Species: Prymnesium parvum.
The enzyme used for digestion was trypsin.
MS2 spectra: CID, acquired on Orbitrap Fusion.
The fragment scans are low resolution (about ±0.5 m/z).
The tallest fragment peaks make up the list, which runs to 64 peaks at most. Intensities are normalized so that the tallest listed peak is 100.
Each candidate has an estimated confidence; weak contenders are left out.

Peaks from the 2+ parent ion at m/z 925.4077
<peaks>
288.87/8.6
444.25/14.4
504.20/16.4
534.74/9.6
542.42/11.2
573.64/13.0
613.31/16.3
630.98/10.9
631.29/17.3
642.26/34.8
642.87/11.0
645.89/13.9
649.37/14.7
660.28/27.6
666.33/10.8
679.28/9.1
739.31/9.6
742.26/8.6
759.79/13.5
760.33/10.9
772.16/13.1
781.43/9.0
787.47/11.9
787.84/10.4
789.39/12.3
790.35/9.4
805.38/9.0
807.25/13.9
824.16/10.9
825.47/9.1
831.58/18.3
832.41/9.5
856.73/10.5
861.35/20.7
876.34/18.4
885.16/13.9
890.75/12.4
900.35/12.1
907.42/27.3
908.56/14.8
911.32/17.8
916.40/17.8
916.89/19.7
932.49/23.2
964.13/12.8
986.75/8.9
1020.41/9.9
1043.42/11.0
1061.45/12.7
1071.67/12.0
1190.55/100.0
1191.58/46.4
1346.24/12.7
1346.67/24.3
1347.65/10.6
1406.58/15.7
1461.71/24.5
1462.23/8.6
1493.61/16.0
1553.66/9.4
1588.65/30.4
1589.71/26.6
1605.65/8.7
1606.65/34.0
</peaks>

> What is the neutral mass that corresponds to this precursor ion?
1848.801 Da, which is the difference m/z − 1.00728 multiplied by 2.

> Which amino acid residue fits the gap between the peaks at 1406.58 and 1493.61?
Delta = 87.03; match: serine (S) (residue mass 87.03).

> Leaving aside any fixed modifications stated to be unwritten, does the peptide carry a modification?
No, there is none to report.

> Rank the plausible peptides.
TTDADGVEETEEESIPK (prob. 0.99)

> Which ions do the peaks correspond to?
444.25,y(4)
504.20,b(5)
642.26,b(7)-H2O
660.28,b(7)
789.39,b(8)
831.58,y(7)
832.41,y(7) isotope
900.35,b(9)-H2O
916.40,p-H2O++
932.49,y(8)
1061.45,y(9)
1190.55,y(10)
1191.58,y(10) isotope
1346.67,y(12)
1347.65,y(12) isotope
1406.58,b(13)
1461.71,y(13)
1493.61,b(14)
1588.65,b(15)-H2O
1589.71,b(15)-H2O isotope
1606.65,b(15)

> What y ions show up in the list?
y4, y7, y8, y9, y10, y12 and y13.

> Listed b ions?
b5, b7, b8, b13, b14 and b15.

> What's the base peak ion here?
You are looking at y(10) at m/z 1190.55, which corresponds to the last 10 residues (EETEEESIPK), charge 1+.